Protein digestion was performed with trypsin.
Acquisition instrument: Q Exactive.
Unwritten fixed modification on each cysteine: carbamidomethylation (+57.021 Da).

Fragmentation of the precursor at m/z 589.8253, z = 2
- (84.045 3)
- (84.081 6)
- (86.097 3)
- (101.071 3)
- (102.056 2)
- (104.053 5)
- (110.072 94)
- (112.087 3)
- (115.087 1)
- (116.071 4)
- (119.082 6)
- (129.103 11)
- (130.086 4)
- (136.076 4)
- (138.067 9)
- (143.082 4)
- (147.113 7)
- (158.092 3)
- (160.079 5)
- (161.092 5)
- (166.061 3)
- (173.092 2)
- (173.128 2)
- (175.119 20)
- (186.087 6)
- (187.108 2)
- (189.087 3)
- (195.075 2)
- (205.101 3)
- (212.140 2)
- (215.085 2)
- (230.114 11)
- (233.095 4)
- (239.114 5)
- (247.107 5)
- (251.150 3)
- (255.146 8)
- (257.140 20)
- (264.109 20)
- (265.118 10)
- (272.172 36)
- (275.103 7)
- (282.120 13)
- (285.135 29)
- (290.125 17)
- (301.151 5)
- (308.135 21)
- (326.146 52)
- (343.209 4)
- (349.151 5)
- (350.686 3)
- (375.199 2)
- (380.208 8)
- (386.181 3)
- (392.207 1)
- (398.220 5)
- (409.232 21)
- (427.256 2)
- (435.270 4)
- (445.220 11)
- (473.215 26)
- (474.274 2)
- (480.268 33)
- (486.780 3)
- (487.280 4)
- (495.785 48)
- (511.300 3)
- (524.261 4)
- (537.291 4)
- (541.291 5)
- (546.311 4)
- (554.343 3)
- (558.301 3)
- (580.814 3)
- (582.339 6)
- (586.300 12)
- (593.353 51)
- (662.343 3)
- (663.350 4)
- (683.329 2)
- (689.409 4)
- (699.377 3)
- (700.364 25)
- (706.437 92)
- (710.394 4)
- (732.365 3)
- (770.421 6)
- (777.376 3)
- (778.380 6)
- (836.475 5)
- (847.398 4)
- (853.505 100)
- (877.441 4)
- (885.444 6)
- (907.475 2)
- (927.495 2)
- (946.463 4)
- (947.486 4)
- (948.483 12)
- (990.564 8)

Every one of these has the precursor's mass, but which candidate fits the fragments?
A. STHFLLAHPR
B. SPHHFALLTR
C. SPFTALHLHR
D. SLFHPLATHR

The answer is A.

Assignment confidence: very high
Peak labels: {"86.097": "immonium L/I", "110.072": "immonium H", "112.087": "immonium R-NH3", "158.092": "y1-NH3", "161.092": "a2", "175.119": "y1", "189.087": "b2", "239.114": "internal TH", "255.146": "y2-NH3", "257.140": "internal HF-CO", "272.172": "y2", "285.135": "internal HF", "308.135": "b3-H2O", "326.146": "b3", "386.181": "internal THF", "392.207": "y3-NH3", "398.220": "internal HFL", "409.232": "y3", "427.256": "y7 2+", "435.270": "internal LLAH", "445.220": "a4", "473.215": "b4", "480.268": "y4", "495.785": "y8 2+", "511.300": "internal HFLL", "546.311": "y9 2+", "558.301": "a5", "586.300": "b5", "593.353": "y5", "689.409": "y6-NH3", "699.377": "b6", "706.437": "y6", "770.421": "b7", "836.475": "y7-NH3", "853.505": "y7", "907.475": "b8", "990.564": "y8"}
Probable co-eluting peptide: TQAVDTSGEIR, charge 2, m/z 588.80; its peaks: b2 230.114, b3 301.151, y6 662.343, y7 777.376, y9 947.486